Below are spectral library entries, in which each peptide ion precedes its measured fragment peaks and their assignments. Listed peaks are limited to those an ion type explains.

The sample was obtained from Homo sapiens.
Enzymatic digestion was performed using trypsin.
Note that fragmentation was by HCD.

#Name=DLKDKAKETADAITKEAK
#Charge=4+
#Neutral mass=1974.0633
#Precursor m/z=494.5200
|| m/z || Relative (%) || Ion ||
|| 129.103 || 100 || y1-H2O ||
|| 130.087 || 14 || y1-NH3 ||
|| 147.113 || 26 || y1 ||
|| 200.140 || 11 || y2-H2O ||
|| 201.124 || 56 || a2 ||
|| 215.139 || 16 || IT internal ||
|| 218.150 || 48 || y2 ||
|| 230.150 || 11 || TK internal ||
|| 288.672 || 18 || y5++ ||
|| 329.182 || 11 || y3-H2O ||
|| 347.194 || 13 || y3 ||
|| 380.731 || 20 || y7++ ||
|| 465.766 || 43 || y17++++ ||
|| 466.019 || 28 || y17++++ 13C ||
|| 472.242 || 10 || b4 ||
|| 475.289 || 17 || y4 ||
|| 490.024 || 18 || p-H2O++++ ||
|| 490.270 || 26 || p-NH3++++ ||
|| 490.517 || 17 || p-NH3++++ 13C ||
|| 501.949 || 9 || y14+++ ||
|| 524.288 || 9 || y10++ ||
|| 540.293 || 13 || y15+++ ||
|| 550.805 || 11 || b10++ ||
|| 558.325 || 10 || y5-H2O ||
|| 576.336 || 81 || y5 ||
|| 582.990 || 31 || y16+++ ||
|| 583.328 || 37 || y16+++ 13C ||
|| 588.811 || 9 || y11++ ||
|| 608.316 || 20 || b11++ ||
|| 608.816 || 21 || b11++ 13C ||
|| 634.832 || 9 || b12-H2O++ ||
|| 635.324 || 9 || b12-NH3++ ||
|| 643.835 || 54 || b12++ ||
|| 700.373 || 11 || b13++ ||
//
Estimated probability: 0.90